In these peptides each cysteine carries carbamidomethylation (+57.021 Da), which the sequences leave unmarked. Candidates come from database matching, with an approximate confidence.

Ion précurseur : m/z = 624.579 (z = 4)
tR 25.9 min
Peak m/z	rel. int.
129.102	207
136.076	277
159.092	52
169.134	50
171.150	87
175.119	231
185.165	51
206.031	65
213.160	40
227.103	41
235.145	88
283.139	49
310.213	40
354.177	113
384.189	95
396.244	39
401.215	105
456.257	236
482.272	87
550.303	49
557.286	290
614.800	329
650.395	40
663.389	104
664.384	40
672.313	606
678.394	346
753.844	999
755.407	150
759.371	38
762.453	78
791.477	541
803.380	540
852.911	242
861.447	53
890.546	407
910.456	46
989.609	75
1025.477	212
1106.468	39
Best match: KPGQAPVLVVYDDSDRPSGIPER
Reliability: 0.99
Chemical formula: C109H175N31O36
Monoisotopic mass: 2494.2816 Da
Share of listed intensity explained: 84%
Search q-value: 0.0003
Source protein: Immunoglobulin lambda variable 3-21 (IGLV3-21, P80748)
Position in protein: 57-79
Order not fixed by the main ion series: K1-A5, P6-V7, S14-D15, P17-I20, P21-E22
Explained peaks: y1 at 175.119; y3 at 401.215; y7 at 755.407; y8 2+ at 456.257; y10 2+ at 557.286; y11 2+ at 614.800; y12 2+ at 672.313; y13 2+ at 753.844; y14 2+ at 803.380; y15 2+ at 852.911; b5 at 482.272; b7 at 678.394; b8 at 791.477; b8 2+ at 396.244; b9 at 890.546; b10 at 989.609; y3-NH3 at 384.189; a7 at 650.395; VL-CO internal at 185.165; VL internal at 213.160; PE internal at 227.103; PGQ internal at 283.139; PVL internal at 310.213; PGQA internal at 354.177; PGQAPV internal at 550.303; Y immonium at 136.076

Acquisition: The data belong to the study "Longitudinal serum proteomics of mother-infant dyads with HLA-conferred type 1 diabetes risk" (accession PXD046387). The biological material was derived from Homo sapiens. The sample: material: cord blood serum; clinical group: HLA-conferred type 1 diabetes risk; time: birth. Enzyme: trypsin. Acquisition: HCD on Q Exactive HF.